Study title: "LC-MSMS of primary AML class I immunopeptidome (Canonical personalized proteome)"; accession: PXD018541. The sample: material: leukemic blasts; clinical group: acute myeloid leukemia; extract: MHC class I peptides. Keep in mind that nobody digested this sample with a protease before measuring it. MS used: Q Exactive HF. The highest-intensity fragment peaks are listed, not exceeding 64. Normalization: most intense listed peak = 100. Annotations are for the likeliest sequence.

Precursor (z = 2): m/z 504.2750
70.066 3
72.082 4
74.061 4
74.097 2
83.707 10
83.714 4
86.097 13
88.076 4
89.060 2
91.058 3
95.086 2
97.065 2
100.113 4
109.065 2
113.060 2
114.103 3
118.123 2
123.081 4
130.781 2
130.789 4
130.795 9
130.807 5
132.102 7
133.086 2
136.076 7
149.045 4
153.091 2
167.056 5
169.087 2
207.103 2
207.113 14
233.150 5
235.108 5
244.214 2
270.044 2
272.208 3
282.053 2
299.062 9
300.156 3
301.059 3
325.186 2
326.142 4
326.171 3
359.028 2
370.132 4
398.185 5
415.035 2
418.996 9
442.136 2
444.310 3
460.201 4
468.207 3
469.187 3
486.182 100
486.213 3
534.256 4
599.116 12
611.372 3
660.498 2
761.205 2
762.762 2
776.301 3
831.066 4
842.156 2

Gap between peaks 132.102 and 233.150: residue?
The two peaks differ by 101.048; this matches threonine (T), residue mass 101.048.

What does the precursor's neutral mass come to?
Take the m/z, subtract 1.00728, multiply what remains by 2, and you get 1006.535 Da.

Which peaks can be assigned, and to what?
132.102 [y1 +L], 233.150 [y2 +T], 235.108 [b2 +AY], 534.256 [b5 +LDA], 207.113 [a2], 74.061 [immonium T], 86.097 [immonium L/I], 136.076 [immonium Y]

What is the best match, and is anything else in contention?
1. AYLDALQTL	95%